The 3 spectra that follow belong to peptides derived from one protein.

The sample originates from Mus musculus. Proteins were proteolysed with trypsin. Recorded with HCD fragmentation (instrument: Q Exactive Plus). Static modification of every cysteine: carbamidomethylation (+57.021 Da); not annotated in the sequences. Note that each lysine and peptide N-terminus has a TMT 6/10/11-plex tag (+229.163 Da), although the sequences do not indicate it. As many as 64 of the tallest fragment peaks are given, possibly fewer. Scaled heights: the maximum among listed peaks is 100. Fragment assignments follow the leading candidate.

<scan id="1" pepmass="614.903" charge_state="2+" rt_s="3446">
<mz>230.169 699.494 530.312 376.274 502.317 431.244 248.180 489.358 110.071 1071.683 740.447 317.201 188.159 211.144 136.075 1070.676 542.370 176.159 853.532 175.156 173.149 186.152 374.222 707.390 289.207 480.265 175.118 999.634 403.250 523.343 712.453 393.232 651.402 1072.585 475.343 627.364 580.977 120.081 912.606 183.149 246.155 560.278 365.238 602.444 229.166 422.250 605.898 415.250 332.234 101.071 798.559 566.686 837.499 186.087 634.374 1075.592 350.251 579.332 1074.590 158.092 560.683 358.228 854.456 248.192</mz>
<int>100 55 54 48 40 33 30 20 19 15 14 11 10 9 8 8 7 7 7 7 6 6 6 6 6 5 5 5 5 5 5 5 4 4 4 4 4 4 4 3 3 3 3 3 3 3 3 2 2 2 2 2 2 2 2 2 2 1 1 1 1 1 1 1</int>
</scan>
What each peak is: cleaved tag (230.17) | y4 (699.49) | b4 (530.31) | y1 (376.27) | a4 (502.32) | b3 (431.24) | y2 (489.36) | b6 (740.45) | b1 (317.20) | internal-PL (211.14) | b7 (853.53) | b2 (374.22) | a1 (289.21) | a3 (403.25) | a6 (712.45) | b5 (627.36) | y7 (912.61) | internal-PL-CO (183.15) | y3 (602.44) | prec-H2O++ (605.90) | y5 (798.56) | y4++ (350.25)
Peptide candidates:
  SGGVPLIK (near certain, 99%)

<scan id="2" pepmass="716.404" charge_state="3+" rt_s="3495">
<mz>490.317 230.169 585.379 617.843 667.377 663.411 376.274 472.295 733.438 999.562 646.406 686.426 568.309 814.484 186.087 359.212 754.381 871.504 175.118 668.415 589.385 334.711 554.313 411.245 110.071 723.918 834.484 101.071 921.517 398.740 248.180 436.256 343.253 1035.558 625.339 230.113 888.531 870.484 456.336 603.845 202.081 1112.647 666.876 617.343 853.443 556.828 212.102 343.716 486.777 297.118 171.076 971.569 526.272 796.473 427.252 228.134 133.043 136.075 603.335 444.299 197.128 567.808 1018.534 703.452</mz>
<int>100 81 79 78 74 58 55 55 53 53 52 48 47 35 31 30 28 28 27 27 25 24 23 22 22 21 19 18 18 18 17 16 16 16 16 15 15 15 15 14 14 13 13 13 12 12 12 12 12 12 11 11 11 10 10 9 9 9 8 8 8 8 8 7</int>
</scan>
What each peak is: y2 (490.32) | cleaved tag (230.17) | b3 (585.38) | y1 (376.27) | b2 (472.30) | y5 (733.44) | b7 (999.56) | y4 (646.41) | b4 (686.43) | b5 (814.48) | internal-QG (186.09) | b1 (359.21) | b6 (871.50) | b4-H2O (668.42) | y3 (589.39) | y6 (834.48) | imm(Q) (101.07) | y7 (921.52) | y8 (1035.56) | internal-TQ (230.11) | internal-NS (202.08) | b8 (1112.65) | internal-TQ-H2O (212.10) | a7 (971.57) | b5-H2O (796.47) | internal-LN (228.13) | a2 (444.30) | y8-NH3 (1018.53)
Peptide candidates:
  EILTQGQLNSTSGVNK (near certain, 99%)

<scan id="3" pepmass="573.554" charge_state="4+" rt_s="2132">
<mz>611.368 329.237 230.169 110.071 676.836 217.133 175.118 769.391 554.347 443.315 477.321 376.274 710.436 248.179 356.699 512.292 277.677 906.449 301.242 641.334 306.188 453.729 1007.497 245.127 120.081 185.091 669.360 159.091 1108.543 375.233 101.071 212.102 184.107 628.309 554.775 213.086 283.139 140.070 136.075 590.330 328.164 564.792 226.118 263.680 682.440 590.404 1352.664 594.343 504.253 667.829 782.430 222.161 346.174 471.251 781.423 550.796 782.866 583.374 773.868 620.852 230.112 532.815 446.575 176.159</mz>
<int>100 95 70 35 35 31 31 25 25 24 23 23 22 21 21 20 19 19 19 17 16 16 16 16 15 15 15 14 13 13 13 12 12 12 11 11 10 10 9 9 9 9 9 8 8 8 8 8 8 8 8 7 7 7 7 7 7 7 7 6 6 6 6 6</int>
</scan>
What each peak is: b4 (611.37) | b1 (329.24) | cleaved tag (230.17) | imm(H) (110.07) | y11++ (676.84) | internal-PF-CO (217.13) | y1 (175.12) | y6 (769.39) | b3 (554.35) | b5 (710.44) | y4 (512.29) | y7 (906.45) | a1 (301.24) | y5 (641.33) | y7++ (453.73) | y8 (1007.50) | internal-PF (245.13) | imm(F) (120.08) | y9 (1108.54) | y3 (375.23) | imm(Q) (101.07) | internal-QT-H2O (212.10) | y10++ (628.31) | y9++ (554.78) | internal-PQG (283.14) | internal-TPF-H2O (328.16) | internal-PQ (226.12) | a5 (682.44) | y11 (1352.66) | b4-NH3 (594.34) | y8++ (504.25) | y11-H2O++ (667.83) | internal-TPF (346.17) | a4 (583.37) | internal-QT (230.11)
Peptide candidates:
  VPQGVQTPFTTHQEHSIR (near certain, 99%)

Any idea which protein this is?
Lysine-specific demethylase 9 (Rsbn1, Q80T69).

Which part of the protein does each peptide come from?
SGGVPLIK (223-230), EILTQGQLNSTSGVNK (291-306), VPQGVQTPFTTHQEHSIR (329-346).

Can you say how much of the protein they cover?
Of 795 residues, they cover 42 (5%).